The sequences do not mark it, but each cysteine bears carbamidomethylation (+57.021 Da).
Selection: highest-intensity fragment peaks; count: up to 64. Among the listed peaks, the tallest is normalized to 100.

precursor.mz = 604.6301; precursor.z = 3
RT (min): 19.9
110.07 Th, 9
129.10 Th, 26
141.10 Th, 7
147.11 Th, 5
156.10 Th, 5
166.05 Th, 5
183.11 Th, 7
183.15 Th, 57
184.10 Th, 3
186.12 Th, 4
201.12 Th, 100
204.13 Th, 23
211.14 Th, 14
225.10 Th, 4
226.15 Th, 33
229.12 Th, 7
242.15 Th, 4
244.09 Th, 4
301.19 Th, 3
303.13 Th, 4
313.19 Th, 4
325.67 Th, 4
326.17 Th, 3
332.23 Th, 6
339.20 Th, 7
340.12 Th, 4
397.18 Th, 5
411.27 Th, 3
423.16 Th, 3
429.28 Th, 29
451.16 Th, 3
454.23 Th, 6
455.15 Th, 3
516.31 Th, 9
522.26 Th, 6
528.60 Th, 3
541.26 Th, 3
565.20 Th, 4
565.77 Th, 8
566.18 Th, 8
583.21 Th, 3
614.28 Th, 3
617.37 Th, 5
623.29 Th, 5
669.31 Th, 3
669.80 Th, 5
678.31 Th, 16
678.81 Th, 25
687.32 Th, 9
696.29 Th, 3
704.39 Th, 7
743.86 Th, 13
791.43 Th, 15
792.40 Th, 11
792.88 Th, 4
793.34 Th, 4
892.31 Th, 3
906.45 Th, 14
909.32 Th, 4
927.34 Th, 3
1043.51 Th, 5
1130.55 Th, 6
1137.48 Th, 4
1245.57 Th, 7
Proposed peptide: DLPIQDSHDSSTSPKGK
Estimated confidence: 99%
Modifications: none; Chemical formula: C75H122N22O30; Mass error: -0.7 ppm; Matched intensity: 83%; Precursor neutral mass: 1810.868 Da
Labelled peaks:
110.07 Th, 9 "imm. H"
129.10 Th, 26 "y1-H2O"
141.10 Th, 7 "?"
147.11 Th, 5 "y1"
156.10 Th, 5 "?"
166.05 Th, 5 "?"
183.11 Th, 7 "?"
183.15 Th, 57 "int(LP-CO)"
184.10 Th, 3 "?"
186.12 Th, 4 "y2-H2O"
201.12 Th, 100 "a2"
204.13 Th, 23 "y2"
211.14 Th, 14 "int(LP)"
225.10 Th, 4 "int(SH)"
226.15 Th, 33 "int(PK)"
229.12 Th, 7 "b2"
242.15 Th, 4 "int(IQ)"
244.09 Th, 4 "int(QD)"
301.19 Th, 3 "?"
303.13 Th, 4 "?"
313.19 Th, 4 "int(SPK)"
325.67 Th, 4 "?"
326.17 Th, 3 "b3"
332.23 Th, 6 "y3"
339.20 Th, 7 "int(PIQ)"
340.12 Th, 4 "int(DSH)"
397.18 Th, 5 "?"
411.27 Th, 3 "y4-H2O"
423.16 Th, 3 "?"
429.28 Th, 29 "y4"
451.16 Th, 3 "?"
454.23 Th, 6 "int(PIQD)"
455.15 Th, 3 "int(DSHD)"
516.31 Th, 9 "y5"
522.26 Th, 6 "y10^2"
528.60 Th, 3 "y15^3"
541.26 Th, 3 "int(PIQDS)"
565.20 Th, 4 "?"
565.77 Th, 8 "y11^2"
566.18 Th, 8 "?"
583.21 Th, 3 "?"
614.28 Th, 3 "y12-H2O^2"
617.37 Th, 5 "y6"
623.29 Th, 5 "y12^2"
669.31 Th, 3 "?"
669.80 Th, 5 "?"
678.31 Th, 16 "y13-H2O^2"
678.81 Th, 25 "y13-NH3^2"
687.32 Th, 9 "y13^2"
696.29 Th, 3 "?"
704.39 Th, 7 "y7"
743.86 Th, 13 "y14^2"
791.43 Th, 15 "y8"
792.40 Th, 11 "?"
792.88 Th, 4 "?"
793.34 Th, 4 "?"
892.31 Th, 3 "?"
906.45 Th, 14 "y9"
909.32 Th, 4 "?"
927.34 Th, 3 "?"
1043.51 Th, 5 "y10"
1130.55 Th, 6 "y11"
1137.48 Th, 4 "?"
1245.57 Th, 7 "y12"

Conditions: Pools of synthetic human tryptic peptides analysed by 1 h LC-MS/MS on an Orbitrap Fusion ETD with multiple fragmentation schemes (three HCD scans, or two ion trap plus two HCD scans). Recorded for this sample: run type: standard. Fragmented using HCD. The sample consists of synthetic peptides.